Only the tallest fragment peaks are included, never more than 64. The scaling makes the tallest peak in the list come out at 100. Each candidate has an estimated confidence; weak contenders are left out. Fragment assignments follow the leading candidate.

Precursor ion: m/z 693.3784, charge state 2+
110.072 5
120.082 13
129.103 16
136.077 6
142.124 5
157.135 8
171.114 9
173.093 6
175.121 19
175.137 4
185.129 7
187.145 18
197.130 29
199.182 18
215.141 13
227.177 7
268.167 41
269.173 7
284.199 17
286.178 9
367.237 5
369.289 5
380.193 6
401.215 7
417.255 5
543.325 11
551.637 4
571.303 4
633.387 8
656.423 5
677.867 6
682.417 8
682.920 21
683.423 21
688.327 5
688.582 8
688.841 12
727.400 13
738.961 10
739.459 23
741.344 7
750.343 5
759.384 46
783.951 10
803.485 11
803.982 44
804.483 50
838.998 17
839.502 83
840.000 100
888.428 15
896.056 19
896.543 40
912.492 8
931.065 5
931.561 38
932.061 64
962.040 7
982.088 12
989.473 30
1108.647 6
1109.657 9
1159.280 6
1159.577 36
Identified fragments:
y1	175.121
y3	401.215
y6	759.384
y6++	380.193
y7	888.428
y8	989.473
y10	1159.577
b2	227.177
b3	284.199
a2	199.182
immonium F	120.082
Suggested sequence: LLGLTEPFNPER (99%)
Modified residues: none; Elemental formula: C63H100N16O19; Theoretical neutral mass: 1384.7351 Da; Precursor mass error: +5.2 ppm; Bonds covered: 7 of 11; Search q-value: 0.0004; Source protein: Transglycosylase (C3Y92_05050, A0A4V0YQK7); Protein positions: 139-150; Neutral mass: 1384.742 Da; Stretches of unproven order: P7-N9, P10-E11

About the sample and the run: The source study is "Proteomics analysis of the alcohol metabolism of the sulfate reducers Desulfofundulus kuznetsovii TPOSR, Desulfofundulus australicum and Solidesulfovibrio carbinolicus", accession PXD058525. Recorded for this sample: material: cells; genotype: wild type; treatment: electron donor: ethanol; dose: 20 mM; medium: sulfate basal medium with cobalt and vitamin B12; time: mid-exponential phase. The protease here was trypsin. Run on Orbitrap Exploris 480, fragmented with HCD.